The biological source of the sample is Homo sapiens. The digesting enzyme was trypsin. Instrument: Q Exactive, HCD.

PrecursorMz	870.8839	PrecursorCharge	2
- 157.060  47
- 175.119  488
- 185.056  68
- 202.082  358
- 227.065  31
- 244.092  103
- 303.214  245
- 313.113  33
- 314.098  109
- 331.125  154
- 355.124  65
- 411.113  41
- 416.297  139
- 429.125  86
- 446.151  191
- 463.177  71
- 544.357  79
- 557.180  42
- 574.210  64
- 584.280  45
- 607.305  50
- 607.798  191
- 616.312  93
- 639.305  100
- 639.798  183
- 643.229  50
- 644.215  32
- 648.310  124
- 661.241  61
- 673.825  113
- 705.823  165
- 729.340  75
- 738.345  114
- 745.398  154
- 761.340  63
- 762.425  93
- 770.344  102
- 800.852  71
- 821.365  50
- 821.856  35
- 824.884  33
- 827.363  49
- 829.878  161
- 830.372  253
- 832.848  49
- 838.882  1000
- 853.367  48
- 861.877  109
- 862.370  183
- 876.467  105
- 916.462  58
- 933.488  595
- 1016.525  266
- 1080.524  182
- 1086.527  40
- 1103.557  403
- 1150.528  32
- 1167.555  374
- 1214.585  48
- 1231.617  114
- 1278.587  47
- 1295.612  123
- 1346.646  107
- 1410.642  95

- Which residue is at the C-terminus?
  That is arginine (R).

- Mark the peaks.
  175.119	y1 +R
303.214	y2 +K
416.297	y3 +I
544.357	y4 +Q
762.425	y5 +W(+31.99)
876.467	y6 +N
933.488	y7 +G
1080.524	y8 +M(+15.99)
1167.555	y9 +S
584.280	y9(2+)
1295.612	y10 +Q
648.310	y10(2+)
1410.642	y11 +D
705.823	y11(2+)
770.344	y12(2+) +E
827.363	y13(2+) +N
202.082	b2 +SN
331.125	b3 +E
446.151	b4 +D
574.210	b5 +Q
661.241	b6 +S
745.398	y5-NH3
916.462	y7-NH3
1016.525	y8-CH4SO
1103.557	y9-CH4SO
1150.528	y9-NH3
1231.617	y10-CH4SO
1278.587	y10-NH3
616.312	y10-CH4SO(2+)
639.305	y10-H2O(2+)
639.798	y10-NH3(2+)
1346.646	y11-CH4SO
673.825	y11-CH4SO(2+)
738.345	y12-CH4SO(2+)
761.340	y12-H2O(2+)
185.056	b2-NH3
313.113	b3-H2O
314.098	b3-NH3
429.125	b4-NH3
557.180	b5-NH3
643.229	b6-H2O
644.215	b6-NH3
838.882	precursor-CH4SO(2+)
861.877	precursor-H2O(2+)
862.370	precursor-NH3(2+)
244.092	int. NE

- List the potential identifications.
  SNEDQSM(+15.99)GNW(+31.99)QIKR [90%]

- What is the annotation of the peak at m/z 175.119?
  That's y1 at m/z 175.119, in other words the last residue (R), charge 1+.

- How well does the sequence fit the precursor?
  theoretical_mz=870.8839; error=0.0 ppm.

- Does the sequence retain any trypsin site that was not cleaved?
  Uncut after K13; total 1.